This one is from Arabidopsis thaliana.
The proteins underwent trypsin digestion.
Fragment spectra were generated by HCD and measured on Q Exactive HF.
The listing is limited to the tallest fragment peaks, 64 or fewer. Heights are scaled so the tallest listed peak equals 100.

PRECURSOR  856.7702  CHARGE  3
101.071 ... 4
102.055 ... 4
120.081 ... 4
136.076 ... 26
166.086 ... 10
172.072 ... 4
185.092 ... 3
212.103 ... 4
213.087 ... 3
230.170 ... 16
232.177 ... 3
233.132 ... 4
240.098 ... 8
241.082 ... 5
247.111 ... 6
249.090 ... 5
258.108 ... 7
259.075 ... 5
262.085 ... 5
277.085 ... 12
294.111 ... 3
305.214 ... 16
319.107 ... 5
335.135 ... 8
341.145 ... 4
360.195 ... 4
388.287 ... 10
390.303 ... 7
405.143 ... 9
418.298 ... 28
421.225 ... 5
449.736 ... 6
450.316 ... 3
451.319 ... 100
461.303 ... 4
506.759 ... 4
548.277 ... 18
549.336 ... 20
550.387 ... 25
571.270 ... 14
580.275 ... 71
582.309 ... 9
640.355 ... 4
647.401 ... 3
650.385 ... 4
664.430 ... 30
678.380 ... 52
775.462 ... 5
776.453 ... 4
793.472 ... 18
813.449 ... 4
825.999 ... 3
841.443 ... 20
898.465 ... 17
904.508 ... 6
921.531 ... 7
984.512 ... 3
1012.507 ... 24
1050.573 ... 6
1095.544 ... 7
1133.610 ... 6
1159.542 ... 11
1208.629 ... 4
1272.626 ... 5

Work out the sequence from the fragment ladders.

The precursor ion (m/z 856.7702, charge 3+) has a neutral mass of 2567.289 Da.

y ladder (C-terminus first), start = water + proton (19.018):
y1 451.319: +432.301 = K(+304.21)
y2 550.387: +99.068 = V
y3 664.430: +114.043 = N
y4 793.472: +129.042 = E
y5 921.531: +128.059 = Q
y6 1050.573: +129.042 = E
Subtracting the last y ion from MH+: 1517.72 = a gap (residues unknown)

b series, read from the N-terminus, starting from a proton (1.007):
b1 418.298: +417.291 = L/I with the terminal +304.21
b2 549.336: +131.038 = M
b3 678.380: +129.044 = E
b4 841.443: +163.063 = Y
b5 898.465: +57.022 = G
b6 1012.507: +114.042 = N
b7 1159.542: +147.035 = M(+15.99)
b8 1272.626: +113.084 = L/I

Joining the ladders at b 1272.626 and y 1050.573: 246.10 = tentatively M(+15.99) + V, order unknown

That gives (tmtpro)-LMEYGNM(ox)L<246.10>EQENVK(tmtpro); these steps do not settle the rest. L = Leu or Ile.

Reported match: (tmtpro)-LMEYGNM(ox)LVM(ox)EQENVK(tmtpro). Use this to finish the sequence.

VM(ox) weighs 246.104, for the gap of 246.10.
Total: 2567.293 Da calculated, 2567.289 Da from the precursor.

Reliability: 99%
Labelled peaks: 451.32 (y1+), 678.38 (b3+), 664.43 (y3+), 418.30 (b1+), 136.08 (Imm-Y), 550.39 (y2+), 1012.51 (b6+), 549.34 (b2+), 841.44 (b4+), 793.47 (y4+), 898.47 (b5+), 305.21 (whole tag), 277.09 (M(ox)E internal), 1159.54 (b7+), 405.14 (M(ox)EQ internal), 335.14 (YGN internal), 240.10 (EQ-H2O internal), 258.11 (EQ internal), 921.53 (y5+), 1095.54 (b7-CH4SO+), 390.30 (a1+), 1133.61 (y7-CH4SO+), 904.51 (y5-NH3+), 1050.57 (y6+), 247.11 (VM(ox) internal), 1272.63 (b8+), 249.09 (M(ox)E-CO internal), 259.08 (M(ox)E-H2O internal), 319.11 (GNM(ox) internal), 775.46 (y4-H2O+), 262.09 (NM(ox) internal), 650.39 (a3+), 101.07 (Imm-Q), 172.07 (GN internal), 1208.63 (b8-CH4SO+), 813.45 (a4+), 776.45 (y4-NH3+), 360.20 (M(ox)LV internal), 102.06 (Imm-E), 984.51 (a6+), 647.40 (y3-NH3+)